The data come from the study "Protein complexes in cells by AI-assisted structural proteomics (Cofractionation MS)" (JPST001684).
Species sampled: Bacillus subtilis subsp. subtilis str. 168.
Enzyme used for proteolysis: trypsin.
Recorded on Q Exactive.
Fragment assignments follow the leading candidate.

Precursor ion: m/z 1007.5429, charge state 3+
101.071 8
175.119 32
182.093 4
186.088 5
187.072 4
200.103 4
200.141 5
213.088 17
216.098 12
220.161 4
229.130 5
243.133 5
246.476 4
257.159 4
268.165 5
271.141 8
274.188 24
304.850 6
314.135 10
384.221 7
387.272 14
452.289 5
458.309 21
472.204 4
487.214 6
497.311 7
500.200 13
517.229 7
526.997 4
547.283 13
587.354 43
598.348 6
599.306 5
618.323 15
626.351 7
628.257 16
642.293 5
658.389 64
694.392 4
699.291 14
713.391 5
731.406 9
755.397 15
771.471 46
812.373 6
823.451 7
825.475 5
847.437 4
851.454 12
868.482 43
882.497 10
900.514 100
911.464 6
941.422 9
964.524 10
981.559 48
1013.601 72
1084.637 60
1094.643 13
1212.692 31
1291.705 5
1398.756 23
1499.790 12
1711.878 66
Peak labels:
  175.12 y1
  274.19 y2
  387.27 y3
  458.31 y4
  587.35 y5
  658.39 y6
  771.47 y7
  900.51 y8
  1013.60 y9
  1084.64 y10
  1212.69 y11
  1398.76 y13
  1499.79 y14
  1711.88 y16
  384.22 b4
  497.31 b5
  626.35 b6
  755.40 b7
  868.48 b8
  981.56 b9
  1094.64 b10
  257.16 y2-NH3
  882.50 y8-H2O
  847.44 y16-H2O++
  911.46 y17-H2O++
  851.45 b8-NH3
  964.52 b9-NH3
  187.07 int(GE)
  200.10 int(QA)
  213.09 int(PD)
  216.10 int(SQ)
  243.13 int(IE)
  271.14 int(GVN)
  314.14 int(PDT)
  500.20 int(PDTGE)
  628.26 int(PDTGEQ)
  101.07 imm Q
Possible identities:
1. LGVNIEELLLSQPDTGEQALEIAEALVR (firm)
Modifications: none | Formula: C132H222N34O46 | Theoretical neutral mass: 3019.6077 Da | Mass error: -0.3 ppm | Intensity explained: 84% | Cleavages seen: 21 of 27 | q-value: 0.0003 | Source protein: Protein RecA (recA, P16971) | Position in protein: 105-132 | Species: Bacillus subtilis | Precursor neutral mass: 3019.607 Da